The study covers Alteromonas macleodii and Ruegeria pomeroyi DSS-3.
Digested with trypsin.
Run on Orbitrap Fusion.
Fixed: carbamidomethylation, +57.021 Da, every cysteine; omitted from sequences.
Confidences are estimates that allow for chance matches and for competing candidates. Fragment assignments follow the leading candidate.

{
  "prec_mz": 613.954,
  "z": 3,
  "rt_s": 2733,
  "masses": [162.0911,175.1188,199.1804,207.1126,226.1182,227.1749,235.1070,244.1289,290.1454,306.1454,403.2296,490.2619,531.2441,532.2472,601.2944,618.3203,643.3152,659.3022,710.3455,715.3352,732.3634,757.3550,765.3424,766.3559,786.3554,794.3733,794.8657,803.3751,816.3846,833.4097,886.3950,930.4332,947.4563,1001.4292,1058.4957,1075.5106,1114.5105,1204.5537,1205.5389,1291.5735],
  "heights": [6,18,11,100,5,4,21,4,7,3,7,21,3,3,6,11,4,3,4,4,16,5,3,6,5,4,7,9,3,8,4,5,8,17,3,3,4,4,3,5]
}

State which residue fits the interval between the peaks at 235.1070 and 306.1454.
The two peaks differ by 71.0384; this matches alanine (A), residue mass 71.0371.

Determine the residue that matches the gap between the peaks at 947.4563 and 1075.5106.
Gap: 128.0543 | Match: glutamine (Q) | Residue mass: 128.0586

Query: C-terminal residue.
Arginine, i.e. R.

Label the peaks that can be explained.
y1 175.1188, y2 290.1454, y3 403.2296, y4 490.2619, y5 618.3203, y6 732.3634, y7 833.4097, y8 947.4563, y9 1075.5106, y10 1204.5537, y12(2+) 710.3455, y14(2+) 803.3751, b2 235.1070, b3 306.1454, b7 765.3424, y5-NH3 601.2944, y6-NH3 715.3352, y7-NH3 816.3846, y8-NH3 930.4332, y14-H2O(2+) 794.3733, y14-NH3(2+) 794.8657, a2 207.1126, internal DK 244.1289

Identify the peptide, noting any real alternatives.
1. SFADKSEQNTNQSLDR (0.99)

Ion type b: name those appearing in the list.
b2, b3 and b7.

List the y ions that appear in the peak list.
y1, y2, y3, y4, y5, y6, y7, y8, y9, y10, y12 and y14.

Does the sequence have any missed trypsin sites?
1, C-terminal to K5.